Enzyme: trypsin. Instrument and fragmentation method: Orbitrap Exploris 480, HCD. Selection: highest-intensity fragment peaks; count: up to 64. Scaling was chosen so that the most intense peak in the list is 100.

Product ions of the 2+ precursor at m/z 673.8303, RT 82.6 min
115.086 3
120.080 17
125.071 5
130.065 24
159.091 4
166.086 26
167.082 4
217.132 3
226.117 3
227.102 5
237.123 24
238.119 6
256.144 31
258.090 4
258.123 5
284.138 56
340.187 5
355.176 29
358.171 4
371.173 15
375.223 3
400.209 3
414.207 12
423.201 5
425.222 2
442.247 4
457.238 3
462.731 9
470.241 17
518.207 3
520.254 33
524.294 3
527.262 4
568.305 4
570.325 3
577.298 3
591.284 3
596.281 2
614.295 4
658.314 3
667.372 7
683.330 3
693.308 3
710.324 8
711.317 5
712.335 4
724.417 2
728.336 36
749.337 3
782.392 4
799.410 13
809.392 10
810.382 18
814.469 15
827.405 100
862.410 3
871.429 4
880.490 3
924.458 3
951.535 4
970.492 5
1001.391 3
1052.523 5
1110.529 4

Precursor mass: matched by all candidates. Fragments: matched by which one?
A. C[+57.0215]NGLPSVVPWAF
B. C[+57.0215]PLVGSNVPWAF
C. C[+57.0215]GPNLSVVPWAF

Candidate B, C[+57.0215]PLVGSNVPWAF. b and y ion matches: 8 for A, 13 for B and 8 for C.

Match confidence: confident, 99%
Assignments: Imm-F = 120.08 | Imm-W = 159.09 | y1 = 166.09 | y2 = 237.12 | internal PW-CO = 256.14 | b2 = 258.09 | internal WA = 258.12 | internal PW = 284.14 | internal PWA = 355.18 | internal VGSN = 358.17 | b3 = 371.17 | y3 = 423.20 | a4 = 442.25 | b4 = 470.24 | y4 = 520.25 | b5 = 527.26 | internal PLVGSN = 568.31 | b6-H2O = 596.28 | b6 = 614.30 | b7-H2O = 710.32 | b7-NH3 = 711.32 | b7 = 728.34 | a8 = 799.41 | b8-H2O = 809.39 | b8-NH3 = 810.38 | b8 = 827.41 | b9 = 924.46 | b10 = 1110.53